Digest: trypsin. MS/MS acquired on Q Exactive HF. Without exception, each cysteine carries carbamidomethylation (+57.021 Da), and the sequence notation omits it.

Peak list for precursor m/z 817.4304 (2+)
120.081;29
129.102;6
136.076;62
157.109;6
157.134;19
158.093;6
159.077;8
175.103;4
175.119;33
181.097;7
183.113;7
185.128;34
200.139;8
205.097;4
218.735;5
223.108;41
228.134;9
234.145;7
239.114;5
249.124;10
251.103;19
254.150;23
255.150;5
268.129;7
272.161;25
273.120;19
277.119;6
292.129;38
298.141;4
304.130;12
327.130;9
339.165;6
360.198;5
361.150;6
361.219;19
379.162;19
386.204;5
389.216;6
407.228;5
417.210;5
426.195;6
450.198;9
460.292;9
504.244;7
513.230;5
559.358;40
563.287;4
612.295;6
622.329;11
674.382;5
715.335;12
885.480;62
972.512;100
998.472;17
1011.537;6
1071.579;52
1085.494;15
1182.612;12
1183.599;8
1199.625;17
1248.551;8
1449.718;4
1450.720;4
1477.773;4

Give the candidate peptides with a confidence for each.
IASYQVSPNDVVSVR (prob. 99%)

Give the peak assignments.
ion	m/z
immonium Y	136.076
y1-18	157.109
a2	157.134
y1-17	158.093
int(AS)	159.077
y1	175.119
b2	185.128
int(QV-28)	200.139
int(SY-28)	223.108
int(QV)	228.134
int(SY)	251.103
b3-18	254.150
b3	272.161
int(YQ)	292.129
int(PND)	327.130
int(SYQ-18)	361.150
y3	361.219
int(SYQ)	379.162
y7-17^2+	386.204
b4-18	417.210
int(ASYQ)	450.198
y4	460.292
y5	559.358
b5	563.287
int(PNDVVS)	612.295
y6	674.382
y8	885.480
y9	972.512
y10	1071.579
y11-17	1182.612

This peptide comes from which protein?
Small ribosomal subunit protein uS4 (rpsD, B4F1K8, Proteus mirabilis), residues 132 to 146.